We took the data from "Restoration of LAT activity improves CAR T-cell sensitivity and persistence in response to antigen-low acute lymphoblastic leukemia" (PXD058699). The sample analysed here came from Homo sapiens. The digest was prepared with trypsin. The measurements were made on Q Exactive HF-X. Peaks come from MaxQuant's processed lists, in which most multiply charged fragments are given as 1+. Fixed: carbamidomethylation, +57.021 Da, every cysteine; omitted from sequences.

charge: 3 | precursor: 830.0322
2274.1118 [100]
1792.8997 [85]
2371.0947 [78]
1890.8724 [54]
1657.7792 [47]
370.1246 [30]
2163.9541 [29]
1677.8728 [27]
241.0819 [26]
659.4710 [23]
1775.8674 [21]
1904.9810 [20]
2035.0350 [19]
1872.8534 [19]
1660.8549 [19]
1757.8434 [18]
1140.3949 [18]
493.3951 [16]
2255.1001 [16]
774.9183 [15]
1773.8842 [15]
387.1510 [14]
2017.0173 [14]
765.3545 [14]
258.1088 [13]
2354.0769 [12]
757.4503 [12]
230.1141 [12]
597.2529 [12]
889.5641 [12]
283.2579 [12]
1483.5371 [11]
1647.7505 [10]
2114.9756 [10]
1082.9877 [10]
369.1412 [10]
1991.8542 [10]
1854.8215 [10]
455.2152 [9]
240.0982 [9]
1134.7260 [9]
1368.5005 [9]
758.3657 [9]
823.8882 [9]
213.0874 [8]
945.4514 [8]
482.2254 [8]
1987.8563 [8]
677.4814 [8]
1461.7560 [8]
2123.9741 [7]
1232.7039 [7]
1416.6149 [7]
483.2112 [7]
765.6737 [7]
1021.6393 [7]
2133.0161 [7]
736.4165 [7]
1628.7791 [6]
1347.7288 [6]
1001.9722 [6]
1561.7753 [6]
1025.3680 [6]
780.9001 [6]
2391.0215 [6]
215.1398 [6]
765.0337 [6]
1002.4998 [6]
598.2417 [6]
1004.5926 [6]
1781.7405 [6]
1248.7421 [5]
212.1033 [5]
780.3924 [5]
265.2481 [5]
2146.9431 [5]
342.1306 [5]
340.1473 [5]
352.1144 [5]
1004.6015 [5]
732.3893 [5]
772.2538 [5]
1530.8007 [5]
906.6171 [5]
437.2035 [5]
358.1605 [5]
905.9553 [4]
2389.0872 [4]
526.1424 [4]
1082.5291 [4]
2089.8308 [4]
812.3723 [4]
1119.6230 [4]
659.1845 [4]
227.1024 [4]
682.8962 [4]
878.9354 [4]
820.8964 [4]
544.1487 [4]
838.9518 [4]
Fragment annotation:
1890.8724	y16-H3PO4
370.1246	b3-NH3
241.0819	b2-NH3
659.4710	y6-H3PO4
493.3951	y4
387.1510	b3
258.1088	b2
757.4503	y6
230.1141	a2
597.2529	b5-H2O
889.5641	y7
283.2579	y2
369.1412	b3-H2O
240.0982	b2-H2O
1134.7260	y10-H3PO4
482.2254	b4-H2O
1232.7039	y10
483.2112	b4-NH3
1021.6393	y9-H3PO4
2133.0161	y18-H3PO4
1347.7288	y11
780.9001	y13-H2O++ 13C
598.2417	b5-NH3
1004.5926	y8
780.3924	y13-H2O++
265.2481	y2-H2O
340.1473	EID-H2O internal
906.6171	y8-H3PO4
358.1605	EID internal
1119.6230	y9
682.8962	y12-H3PO4++
Ranked matches:
#1 QEEIDES(+79.97)DDDLDDK(+4.03)PS(+79.97)PIK(+4.03)K(+4.03) (0.99)
Modified residues: phosphorylation on S7, a SILAC label on K14, phosphorylation on S16, a SILAC label on K19 and a SILAC label on K20; Chemical formula: C96H144[2H]12N24O48P2; Mass error: +0.6 ppm; Share of listed intensity explained: 28%; Cleavages seen: 10 of 19; From protein: Arf-GAP with SH3 domain, ANK repeat and PH domain-containing protein 1 (ASAP1, Q9ULH1); Protein positions: 711-730; Organism: Homo sapiens